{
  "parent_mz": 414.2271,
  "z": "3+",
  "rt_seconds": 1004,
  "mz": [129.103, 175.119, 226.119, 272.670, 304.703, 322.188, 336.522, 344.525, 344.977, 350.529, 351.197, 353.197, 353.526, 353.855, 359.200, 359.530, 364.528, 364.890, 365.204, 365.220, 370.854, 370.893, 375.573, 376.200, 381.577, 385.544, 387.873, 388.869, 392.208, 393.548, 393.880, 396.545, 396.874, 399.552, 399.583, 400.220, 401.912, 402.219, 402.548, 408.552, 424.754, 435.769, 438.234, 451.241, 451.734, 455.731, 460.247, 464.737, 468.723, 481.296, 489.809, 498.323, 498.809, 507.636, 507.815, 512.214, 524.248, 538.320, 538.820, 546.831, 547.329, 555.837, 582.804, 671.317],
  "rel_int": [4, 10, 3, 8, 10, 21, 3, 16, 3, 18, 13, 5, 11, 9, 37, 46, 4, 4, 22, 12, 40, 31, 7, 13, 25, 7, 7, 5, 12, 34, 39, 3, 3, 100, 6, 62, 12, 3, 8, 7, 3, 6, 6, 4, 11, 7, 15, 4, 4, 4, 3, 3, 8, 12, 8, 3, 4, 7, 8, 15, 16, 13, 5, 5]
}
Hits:
#1 RRTRFSDRF | 0.90
Calculated mass: 1239.6585 Da
Mass error: +0.8 ppm
Protein: Dedicator of cytokinesis protein 8 (DOCK8, Q8NF50)
Residues: 1008-1016
Species: Homo sapiens
Precursor neutral mass: 1239.659 Da
Residues the ladder does not order: T3-R4, S6-D7, R8-F9
Annotation:
mz,ion
322.188,y2
524.248,y4
671.317,y5
464.737,y7(2+)
460.247,b7(2+)
455.731,y7-H2O(2+)
451.241,b7-H2O(2+)
451.734,b7-NH3(2+)
408.552,p-NH3(3+)

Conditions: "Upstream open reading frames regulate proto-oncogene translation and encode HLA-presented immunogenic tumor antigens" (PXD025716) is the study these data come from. Origin (species): Homo sapiens. The samples were not digested with a protease. Fragmented using CID.